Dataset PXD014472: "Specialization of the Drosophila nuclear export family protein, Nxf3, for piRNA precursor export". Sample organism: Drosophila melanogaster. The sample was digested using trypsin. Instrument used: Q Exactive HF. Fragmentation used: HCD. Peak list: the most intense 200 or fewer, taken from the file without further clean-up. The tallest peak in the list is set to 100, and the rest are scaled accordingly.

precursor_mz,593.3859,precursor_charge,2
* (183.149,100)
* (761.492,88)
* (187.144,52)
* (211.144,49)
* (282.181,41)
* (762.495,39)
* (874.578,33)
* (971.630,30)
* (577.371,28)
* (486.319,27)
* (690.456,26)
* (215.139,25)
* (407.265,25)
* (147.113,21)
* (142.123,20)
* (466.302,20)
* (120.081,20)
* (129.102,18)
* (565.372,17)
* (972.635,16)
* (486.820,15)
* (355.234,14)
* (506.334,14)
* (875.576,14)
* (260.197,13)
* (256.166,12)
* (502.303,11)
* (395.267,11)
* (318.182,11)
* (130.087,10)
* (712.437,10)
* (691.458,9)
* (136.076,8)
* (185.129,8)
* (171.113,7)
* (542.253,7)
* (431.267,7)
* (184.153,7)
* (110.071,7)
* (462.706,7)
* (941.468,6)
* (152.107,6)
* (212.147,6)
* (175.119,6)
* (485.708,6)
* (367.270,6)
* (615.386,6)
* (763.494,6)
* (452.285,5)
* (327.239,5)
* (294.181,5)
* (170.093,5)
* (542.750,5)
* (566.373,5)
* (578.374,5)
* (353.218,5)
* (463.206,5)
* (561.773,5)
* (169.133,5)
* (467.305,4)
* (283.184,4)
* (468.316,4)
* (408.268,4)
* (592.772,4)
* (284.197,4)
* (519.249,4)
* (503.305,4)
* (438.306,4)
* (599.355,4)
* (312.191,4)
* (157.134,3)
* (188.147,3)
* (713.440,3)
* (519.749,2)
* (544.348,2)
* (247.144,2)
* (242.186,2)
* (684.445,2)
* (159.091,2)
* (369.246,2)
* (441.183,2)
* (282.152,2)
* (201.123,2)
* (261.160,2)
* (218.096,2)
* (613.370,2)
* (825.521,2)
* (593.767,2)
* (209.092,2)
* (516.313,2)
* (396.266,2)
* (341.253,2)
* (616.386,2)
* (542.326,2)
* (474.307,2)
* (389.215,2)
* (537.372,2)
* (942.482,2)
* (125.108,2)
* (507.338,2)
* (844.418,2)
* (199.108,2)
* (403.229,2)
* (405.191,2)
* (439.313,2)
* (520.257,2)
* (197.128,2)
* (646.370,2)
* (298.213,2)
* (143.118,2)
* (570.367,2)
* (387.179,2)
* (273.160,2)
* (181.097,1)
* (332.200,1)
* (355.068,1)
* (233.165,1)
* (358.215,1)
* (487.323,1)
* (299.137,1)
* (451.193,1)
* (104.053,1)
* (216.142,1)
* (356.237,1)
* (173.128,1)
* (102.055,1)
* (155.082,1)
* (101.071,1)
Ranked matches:
1. ITPLAIAVFLK 0.99
Calculated mass: 1184.7533 Da
Matched intensity: 79%
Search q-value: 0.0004
Protein match: Importin-9 (Ipo9, Q9VGP4)
Location: 598-608
Neutral mass: 1184.757 Da
Explained peaks:
147.113 y1
260.197 y2
407.265 y3
506.334 y4
577.371 y5
690.456 y6
761.492 y7
874.578 y8
971.630 y9
486.319 y9++
215.139 b2
312.191 b3
129.102 y1-H2O
130.087 y1-NH3
242.186 y2-H2O
197.128 b2-H2O
294.181 b3-H2O
187.144 a2
284.197 a3
143.118 internal AV-CO
157.134 internal LA-CO
171.113 internal AV
181.097 internal TP-H2O
183.149 internal PL-CO
185.129 internal LA
199.108 internal TP
211.144 internal PL
233.165 internal FL-CO
247.144 internal VF
256.166 internal AIA
261.160 internal FL
282.181 internal PLA
298.213 internal LAI
318.182 internal AVF
355.234 internal AIAV
395.267 internal PLAI
431.267 internal IAVF
466.302 internal PLAIA
565.372 internal PLAIAV
120.081 F immonium
184.153 internal PL-CO 13C
188.147 a2 13C
212.147 internal PL 13C
216.142 b2 13C
283.184 internal PLA 13C
356.237 internal AIAV 13C
396.266 internal PLAI 13C
408.268 y3 13C
467.305 internal PLAIA 13C
486.820 y9++ 13C
487.323 y9++ 13C2
507.338 y4 13C
566.373 internal PLAIAV 13C
578.374 y5 13C
691.458 y6 13C
762.495 y7 13C
763.494 y7 13C2
875.576 y8 13C
972.635 y9 13C